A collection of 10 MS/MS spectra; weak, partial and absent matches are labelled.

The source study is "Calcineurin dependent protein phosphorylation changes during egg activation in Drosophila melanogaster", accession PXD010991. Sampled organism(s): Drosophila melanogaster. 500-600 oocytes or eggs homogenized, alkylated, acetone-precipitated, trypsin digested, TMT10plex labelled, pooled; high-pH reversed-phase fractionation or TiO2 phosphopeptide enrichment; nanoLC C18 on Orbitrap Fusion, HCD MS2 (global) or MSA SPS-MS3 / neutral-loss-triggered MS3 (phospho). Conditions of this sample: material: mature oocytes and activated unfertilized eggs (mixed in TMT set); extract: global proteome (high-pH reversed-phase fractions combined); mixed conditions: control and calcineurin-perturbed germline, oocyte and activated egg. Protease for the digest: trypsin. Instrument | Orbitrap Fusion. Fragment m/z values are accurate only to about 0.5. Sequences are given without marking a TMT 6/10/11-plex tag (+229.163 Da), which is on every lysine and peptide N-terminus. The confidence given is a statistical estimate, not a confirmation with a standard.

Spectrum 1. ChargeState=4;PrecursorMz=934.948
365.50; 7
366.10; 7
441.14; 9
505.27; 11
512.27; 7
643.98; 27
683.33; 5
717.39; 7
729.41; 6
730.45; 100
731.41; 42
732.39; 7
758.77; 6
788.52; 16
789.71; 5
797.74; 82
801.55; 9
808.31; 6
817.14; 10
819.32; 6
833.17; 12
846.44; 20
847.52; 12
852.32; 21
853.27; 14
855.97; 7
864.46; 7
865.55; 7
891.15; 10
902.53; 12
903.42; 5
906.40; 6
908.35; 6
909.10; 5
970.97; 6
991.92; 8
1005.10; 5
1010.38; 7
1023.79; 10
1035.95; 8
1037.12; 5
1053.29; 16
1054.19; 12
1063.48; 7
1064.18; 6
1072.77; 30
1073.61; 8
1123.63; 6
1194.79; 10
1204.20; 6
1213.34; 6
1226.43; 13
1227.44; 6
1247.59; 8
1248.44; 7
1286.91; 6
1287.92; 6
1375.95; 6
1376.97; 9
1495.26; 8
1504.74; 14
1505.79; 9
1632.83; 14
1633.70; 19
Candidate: SSS(+79.97)PTT(+79.97)PSLEQQPVEDAPPIPGTETAPQEK (0.25) / SS(+79.97)S(+79.97)PTTPSLEQQPVEDAPPIPGTETAPQEK (0.15) / SSS(+79.97)PTTPS(+79.97)LEQQPVEDAPPIPGTETAPQEK (0.10) / S(+79.97)SS(+79.97)PTTPSLEQQPVEDAPPIPGTETAPQEK (0.05) / something else (0.45)
Positional isomers that this scan does not fully resolve.
Fragment matches for the leading candidate:
mz,ion
505.27,y2 +EK
730.45,y4 +PQ
801.55,y5 +A
902.53,y6 +T
1286.91,y10
643.98,y10^2+
797.74,y13^2+ +PPI
833.17,y14^2+ +A
1053.29,y18^2+
1247.59,b9
1504.74,b11 +EQ
1072.77,b17^2+
1226.43,b20^2+ +PPI
852.32,b6-H3PO4
1023.79,b17-H3PO4^2+
1063.48,b17-H2O^2+
1495.26,b26-H2O^2+
731.41,y4 13C
853.27,b6-H3PO4 13C
903.42,y6 13C
1248.44,b9 13C
1287.92,y10 13C
1505.79,b11 13C

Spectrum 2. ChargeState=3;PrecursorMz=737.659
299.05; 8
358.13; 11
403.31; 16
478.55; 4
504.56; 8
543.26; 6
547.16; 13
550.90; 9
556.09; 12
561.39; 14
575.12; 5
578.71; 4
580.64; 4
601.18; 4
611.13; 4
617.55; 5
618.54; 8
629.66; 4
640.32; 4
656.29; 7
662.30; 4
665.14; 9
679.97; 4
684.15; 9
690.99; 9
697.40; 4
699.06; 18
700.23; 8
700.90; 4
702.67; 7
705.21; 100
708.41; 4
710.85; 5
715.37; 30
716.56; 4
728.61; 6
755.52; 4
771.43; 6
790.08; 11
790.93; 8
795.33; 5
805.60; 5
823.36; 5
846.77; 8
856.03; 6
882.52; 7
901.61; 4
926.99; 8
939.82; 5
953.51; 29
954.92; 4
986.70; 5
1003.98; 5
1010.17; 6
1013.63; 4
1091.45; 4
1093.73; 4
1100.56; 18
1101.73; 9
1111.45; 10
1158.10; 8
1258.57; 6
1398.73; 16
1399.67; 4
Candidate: AISSSDYFGDGS(+79.97)PGGTGGNR (0.99)
Formula: C86[13C]4H137N25[15N]O37P | Intensity explained: 59% | Taxon: Drosophila melanogaster | Order taken from the database: A1-Y7, G9-G11, G15-T16, G17-R20
Fragment matches:
mz,ion
403.31,y4
561.39,y6 +GT
618.54,y7 +G
715.37,y8 +P
358.13,y8^2+
882.52,y9 +S(+79.97)
1111.45,y12 +GDG
556.09,y12^2+
1258.57,y13 +F
953.51,b7
1100.56,b8 +F
550.90,b8^2+
665.14,b11^2+ +GDG
543.26,y6-H2O
697.40,y8-H2O
547.16,y12-H2O^2+
662.30,y14-H3PO4^2+
1398.73,b12-H3PO4
805.60,b15-H3PO4^2+
705.21,precursor-H3PO4^3+
716.56,y8 13C
1101.73,b8 13C
1399.67,b12-H3PO4 13C

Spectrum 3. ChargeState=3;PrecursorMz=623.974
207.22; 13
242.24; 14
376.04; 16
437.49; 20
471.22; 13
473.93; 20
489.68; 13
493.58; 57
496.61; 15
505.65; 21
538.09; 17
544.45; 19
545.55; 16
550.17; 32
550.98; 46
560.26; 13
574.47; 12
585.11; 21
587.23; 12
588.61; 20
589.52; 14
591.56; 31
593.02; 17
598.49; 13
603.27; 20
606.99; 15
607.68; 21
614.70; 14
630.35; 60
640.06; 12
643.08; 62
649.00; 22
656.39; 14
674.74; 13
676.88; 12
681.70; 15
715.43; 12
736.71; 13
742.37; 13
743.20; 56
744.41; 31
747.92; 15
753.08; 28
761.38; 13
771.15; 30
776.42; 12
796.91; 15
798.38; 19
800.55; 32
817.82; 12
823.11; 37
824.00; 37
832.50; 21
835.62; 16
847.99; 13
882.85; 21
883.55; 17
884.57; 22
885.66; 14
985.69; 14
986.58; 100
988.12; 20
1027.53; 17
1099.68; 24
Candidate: ELSALGGEIQS(+79.97)PTATS (0.85) / ELSALGGEIQSPT(+79.97)ATS (0.05)
Positional isomers that this scan does not fully resolve.
Formula: C73[13C]4H130N18[15N]O32P | Intensity explained: 41% | Taxon: Drosophila melanogaster | Order taken from the database: E1-A4, L5-G6, G7-E8, S11-T13
Fragment matches for the leading candidate:
mz,ion
207.22,y2 +TS
643.08,y6
771.15,y7 +Q
884.57,y8 +I
630.35,b4
800.55,b6 +LG
986.58,b8 +GE
493.58,b8^2+
1099.68,b9 +I
550.17,b9^2+
614.70,b10^2+ +Q
796.91,b13^2+ +S(+79.97)PT
832.50,b14^2+ +A
882.85,b15^2+ +T
649.00,b11-H3PO4^2+
747.92,b13-H3PO4^2+
591.56,precursor-H3PO4^3+
885.66,y8 13C

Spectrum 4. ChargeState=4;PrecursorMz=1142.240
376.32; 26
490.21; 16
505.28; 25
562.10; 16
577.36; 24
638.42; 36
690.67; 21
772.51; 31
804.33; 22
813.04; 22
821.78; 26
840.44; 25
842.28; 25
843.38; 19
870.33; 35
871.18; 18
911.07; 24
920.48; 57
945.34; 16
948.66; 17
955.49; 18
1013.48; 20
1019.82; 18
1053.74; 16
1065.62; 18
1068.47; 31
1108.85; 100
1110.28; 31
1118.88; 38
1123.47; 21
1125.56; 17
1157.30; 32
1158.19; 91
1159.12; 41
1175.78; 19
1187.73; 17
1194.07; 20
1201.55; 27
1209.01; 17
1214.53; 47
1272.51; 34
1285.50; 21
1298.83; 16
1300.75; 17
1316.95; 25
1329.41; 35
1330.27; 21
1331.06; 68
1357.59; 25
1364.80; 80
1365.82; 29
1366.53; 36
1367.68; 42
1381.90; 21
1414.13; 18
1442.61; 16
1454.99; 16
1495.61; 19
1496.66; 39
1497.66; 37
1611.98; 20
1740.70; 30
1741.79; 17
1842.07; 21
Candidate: NM(+15.99)FAMS(+79.97)DDEEDEVADDLPNDS(+79.97)EEEEKEQLSNK (0.70) / NM(+15.99)FAMS(+79.97)DDEEDEVADDLPNDSEEEEKEQLS(+79.97)NK (0.15) / NMFAM(+15.99)S(+79.97)DDEEDEVADDLPNDS(+79.97)EEEEKEQLSNK (0.15)
Positional isomers that this scan does not fully resolve.
Fragment matches for the leading candidate:
mz,ion
376.32,y1 +K
490.21,y2 +N
577.36,y3 +S
690.67,y4 +L
1214.53,y16^2+
1329.41,y18^2+ +DD
1364.80,y19^2+ +A
1414.13,y20^2+ +V
638.42,b3 +NM(+15.99)F
840.44,b5 +AM
1366.53,b9
1495.61,b10 +E
955.49,b14^2+
1175.78,b18^2+
1740.70,b13-H3PO4
1108.85,y15-H3PO4^2+ or y14^2+
1741.79,b13-H3PO4 13C

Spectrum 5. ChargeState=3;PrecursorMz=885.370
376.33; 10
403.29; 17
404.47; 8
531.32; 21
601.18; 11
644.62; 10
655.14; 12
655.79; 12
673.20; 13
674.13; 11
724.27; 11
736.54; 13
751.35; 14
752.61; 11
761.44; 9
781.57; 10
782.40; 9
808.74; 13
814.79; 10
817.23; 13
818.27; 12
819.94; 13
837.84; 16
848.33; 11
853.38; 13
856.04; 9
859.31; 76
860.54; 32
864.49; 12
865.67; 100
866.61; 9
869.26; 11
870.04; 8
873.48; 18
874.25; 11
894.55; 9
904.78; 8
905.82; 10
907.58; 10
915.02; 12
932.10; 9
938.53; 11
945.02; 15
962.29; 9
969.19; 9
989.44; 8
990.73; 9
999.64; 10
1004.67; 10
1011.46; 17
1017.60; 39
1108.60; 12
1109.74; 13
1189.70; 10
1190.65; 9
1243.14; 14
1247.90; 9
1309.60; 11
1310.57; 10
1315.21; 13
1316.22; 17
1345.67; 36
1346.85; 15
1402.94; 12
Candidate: SFS(+79.97)GEAEGDGVGGSGGEGGGYQGGNR (0.50) / S(+79.97)FSGEAEGDGVGGSGGEGGGYQGGNR (0.35)
Positional isomers that this scan does not fully resolve.
Fragment matches for the leading candidate:
mz,ion
403.29,y4
531.32,y5 +Q
751.35,y7 +GY
376.33,y7^2+
865.67,y9 +GG
1108.60,y12 +GGE
1309.60,y15 +GGS
817.23,b5
1017.60,b7 +AE
1189.70,b9 +GD
1345.67,b11 +GV
932.10,b20-H3PO4^2+
866.61,y9 13C
1190.65,b9 13C
1310.57,y15 13C
1346.85,b11 13C

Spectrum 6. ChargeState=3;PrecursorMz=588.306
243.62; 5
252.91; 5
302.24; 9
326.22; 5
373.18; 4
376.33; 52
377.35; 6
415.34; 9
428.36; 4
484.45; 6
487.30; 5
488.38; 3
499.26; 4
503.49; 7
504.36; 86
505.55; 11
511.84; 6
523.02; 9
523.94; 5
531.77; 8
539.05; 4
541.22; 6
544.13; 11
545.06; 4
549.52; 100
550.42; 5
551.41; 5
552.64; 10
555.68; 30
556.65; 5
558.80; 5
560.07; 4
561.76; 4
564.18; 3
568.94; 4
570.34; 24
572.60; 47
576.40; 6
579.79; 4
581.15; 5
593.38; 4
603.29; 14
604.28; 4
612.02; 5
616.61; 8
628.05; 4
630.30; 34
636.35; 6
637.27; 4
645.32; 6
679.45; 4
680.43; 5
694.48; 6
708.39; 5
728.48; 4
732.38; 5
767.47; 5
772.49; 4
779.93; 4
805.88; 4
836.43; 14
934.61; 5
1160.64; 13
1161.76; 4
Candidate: IYSSSS(+79.97)PEVQK (0.90) / IYSSS(+79.97)SPEVQK (0.05)
Positional isomers that this scan does not fully resolve.
Formula: C69[13C]8H126N15[15N]2O27P | Intensity explained: 47% | Order taken from the database: I1-S3
Fragment matches for the leading candidate:
mz,ion
376.33,y1 +K
504.36,y2 +Q
603.29,y3 +V
302.24,y3^2+
732.38,y4 +E
415.34,y5^2+ +P
593.38,b3 +IYS
680.43,b4 +S
767.47,b5 +S
934.61,b6 +S(+79.97)
1160.64,b8 +PE
630.30,b9^2+ +V
694.48,b10^2+ +Q
487.30,y2-NH3
836.43,b6-H3PO4
531.77,b8-H3PO4^2+
645.32,b10-H3PO4^2+
555.68,precursor-H3PO4^3+
377.35,y1 13C
505.55,y2 13C
604.28,y3 13C

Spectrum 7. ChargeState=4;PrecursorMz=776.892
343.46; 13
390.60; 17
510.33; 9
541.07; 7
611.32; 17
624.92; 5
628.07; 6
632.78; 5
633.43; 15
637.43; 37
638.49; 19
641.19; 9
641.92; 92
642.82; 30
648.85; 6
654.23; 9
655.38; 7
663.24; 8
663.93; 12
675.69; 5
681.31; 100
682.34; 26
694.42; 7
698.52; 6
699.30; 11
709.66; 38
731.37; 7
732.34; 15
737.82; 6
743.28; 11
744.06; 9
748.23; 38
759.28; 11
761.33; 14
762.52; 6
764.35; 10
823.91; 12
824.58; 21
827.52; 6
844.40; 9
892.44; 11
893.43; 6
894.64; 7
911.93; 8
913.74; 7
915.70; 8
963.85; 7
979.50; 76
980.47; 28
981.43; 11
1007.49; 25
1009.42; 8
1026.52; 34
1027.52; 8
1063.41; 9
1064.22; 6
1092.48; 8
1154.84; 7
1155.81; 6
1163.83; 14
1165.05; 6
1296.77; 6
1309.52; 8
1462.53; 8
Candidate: AVRPSDNISLPPTS(+79.97)PGNISLPATS(+79.97)PAR (0.75) / AVRPSDNISLPPT(+79.97)SPGNISLPATS(+79.97)PAR (0.05) / something else (0.20)
Positional isomers that this scan does not fully resolve.
Fragment matches for the leading candidate:
mz,ion
343.46,y3 +PAR
510.33,y4 +S(+79.97)
611.32,y5 +T
892.44,y8 +LPA
979.50,y9 +S
1092.48,y10 +I
764.35,y14^2+
911.93,y17^2+ +PPT
641.92,b10^2+
1007.49,b17^2+
1063.41,b18^2+ +I
1163.83,b20^2+ +SL
761.33,y7-H2O
823.91,b14-H3PO4^2+
1154.84,b20-H2O^2+
827.52,a6
681.31,y13^2+ or y7-H3PO4
762.52,y7-H2O 13C
893.43,y8 13C
980.47,y9 13C

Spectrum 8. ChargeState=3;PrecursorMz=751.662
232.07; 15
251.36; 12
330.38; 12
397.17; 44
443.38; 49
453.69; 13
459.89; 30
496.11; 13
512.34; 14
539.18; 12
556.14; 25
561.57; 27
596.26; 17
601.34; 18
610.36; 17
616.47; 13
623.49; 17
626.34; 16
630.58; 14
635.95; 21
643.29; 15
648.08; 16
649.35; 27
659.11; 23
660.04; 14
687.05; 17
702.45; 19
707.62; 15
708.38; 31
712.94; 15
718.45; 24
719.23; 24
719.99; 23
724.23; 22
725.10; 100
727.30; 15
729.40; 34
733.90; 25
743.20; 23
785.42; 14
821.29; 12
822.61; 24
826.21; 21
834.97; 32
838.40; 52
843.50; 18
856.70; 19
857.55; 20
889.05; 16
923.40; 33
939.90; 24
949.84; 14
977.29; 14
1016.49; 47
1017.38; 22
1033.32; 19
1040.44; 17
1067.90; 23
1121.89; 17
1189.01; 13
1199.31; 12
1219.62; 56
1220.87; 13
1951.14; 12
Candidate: S(+79.97)PSHTSQPNAVNNS(+79.97)PNGR (0.80) / SPS(+79.97)HTSQPNAVNNS(+79.97)PNGR (0.15)
Positional isomers that this scan does not fully resolve.
Taxon: Drosophila melanogaster
Fragment matches for the leading candidate:
mz,ion
232.07,y2 +GR
443.38,y4 +PN
724.23,y6 +NS(+79.97)
838.40,y7 +N
1219.62,y11
397.17,b1 +S(+79.97)
718.45,b4 +PSH
453.69,b6^2+ +TS
623.49,b9^2+ +QPN
659.11,b10^2+ +A
708.38,b11^2+ +V
822.61,b13^2+ +NN
512.34,y5-H3PO4
626.34,y6-H3PO4
821.29,y7-NH3
601.34,y11-H2O^2+
1016.49,b7-H2O
561.57,y11-H3PO4^2+ or y10^2+
610.36,y5 or y11^2+
719.23,precursor-H3PO4^3+
1017.38,b7-H2O 13C

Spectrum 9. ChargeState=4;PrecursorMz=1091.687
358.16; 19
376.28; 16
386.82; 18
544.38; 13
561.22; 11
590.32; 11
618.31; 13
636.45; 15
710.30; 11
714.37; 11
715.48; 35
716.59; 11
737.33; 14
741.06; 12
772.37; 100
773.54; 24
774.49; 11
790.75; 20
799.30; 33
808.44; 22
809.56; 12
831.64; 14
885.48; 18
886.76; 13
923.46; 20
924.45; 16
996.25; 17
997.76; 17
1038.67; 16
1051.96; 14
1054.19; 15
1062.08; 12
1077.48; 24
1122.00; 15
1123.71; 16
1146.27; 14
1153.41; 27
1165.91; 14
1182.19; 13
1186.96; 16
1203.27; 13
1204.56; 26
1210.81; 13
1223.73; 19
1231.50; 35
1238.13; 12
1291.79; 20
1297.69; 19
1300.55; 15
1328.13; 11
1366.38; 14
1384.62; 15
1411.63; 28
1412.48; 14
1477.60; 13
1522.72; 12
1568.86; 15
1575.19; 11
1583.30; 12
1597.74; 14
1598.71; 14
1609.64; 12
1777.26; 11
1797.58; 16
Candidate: YDQTADDDGSNWDDEDDWS(+79.97)DDNDTYSEIGPGGQK (0.55) / YDQTADDDGSNWDDEDDWSDDNDTYS(+79.97)EIGPGGQK (0.25) / YDQTADDDGSNWDDEDDWSDDNDT(+79.97)YSEIGPGGQK (0.15)
Positional isomers that this scan does not fully resolve.
Taxon: Drosophila melanogaster
Fragment matches for the leading candidate:
mz,ion
376.28,y1 +K
561.22,y3 +GQ
618.31,y4 +G
715.48,y5 +P
772.37,y6 +G
386.82,y6^2+
885.48,y7 +I
741.06,y12^2+
1204.56,y19^2+
636.45,b3 +YDQ
737.33,b4 +T
808.44,b5 +A
923.46,b6 +D
1038.67,b7 +D
1153.41,b8 +D
1297.69,b10 +GS
1411.63,b11 +N
1597.74,b12 +W
799.30,b12^2+
1186.96,b18^2+
1328.13,b20^2+ +S(+79.97)D
544.38,y3-NH3
1583.30,b25-H3PO4^2+
358.16,y5^2+ or y1-H2O
716.59,y5 13C
773.54,y6 13C
809.56,b5 13C
1412.48,b11 13C
1598.71,b12 13C

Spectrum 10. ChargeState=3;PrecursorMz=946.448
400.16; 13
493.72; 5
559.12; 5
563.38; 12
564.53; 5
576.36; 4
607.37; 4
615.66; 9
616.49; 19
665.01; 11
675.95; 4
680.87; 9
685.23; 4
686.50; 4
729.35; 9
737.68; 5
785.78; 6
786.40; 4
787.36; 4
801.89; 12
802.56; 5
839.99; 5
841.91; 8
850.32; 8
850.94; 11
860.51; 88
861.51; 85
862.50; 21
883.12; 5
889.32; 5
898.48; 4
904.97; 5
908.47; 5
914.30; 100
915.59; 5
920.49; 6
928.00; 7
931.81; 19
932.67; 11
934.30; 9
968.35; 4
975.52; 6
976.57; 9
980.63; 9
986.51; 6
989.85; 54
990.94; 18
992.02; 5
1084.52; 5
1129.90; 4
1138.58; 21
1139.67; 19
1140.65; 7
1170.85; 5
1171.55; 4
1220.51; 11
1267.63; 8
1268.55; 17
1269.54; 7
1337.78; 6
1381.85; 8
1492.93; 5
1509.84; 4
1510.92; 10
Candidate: KESNS(+79.97)EDELEYDPSLYPQR (0.75) / KES(+79.97)NSEDELEYDPSLYPQR (0.25)
Positional isomers that this scan does not fully resolve.
Fragment matches for the leading candidate:
mz,ion
400.16,y3 +PQR
563.38,y4 +Y
860.51,y7 +PSL
975.52,y8 +D
1138.58,y9 +Y
1267.63,y10 +E
1509.84,y12 +EL
1084.52,b5
607.37,b6^2+ +E
665.01,b7^2+ +D
729.35,b8^2+ +E
850.32,b10^2+ +LE
931.81,b11^2+ +Y
989.85,b12^2+ +D
1268.55,b17^2+
986.51,b5-H3PO4
493.72,b5-H3PO4^2+
801.89,b10-H3PO4^2+
883.12,b11-H3PO4^2+
980.63,b12-H2O^2+
1170.85,b16-H3PO4^2+
564.53,y4 13C
1139.67,y9 13C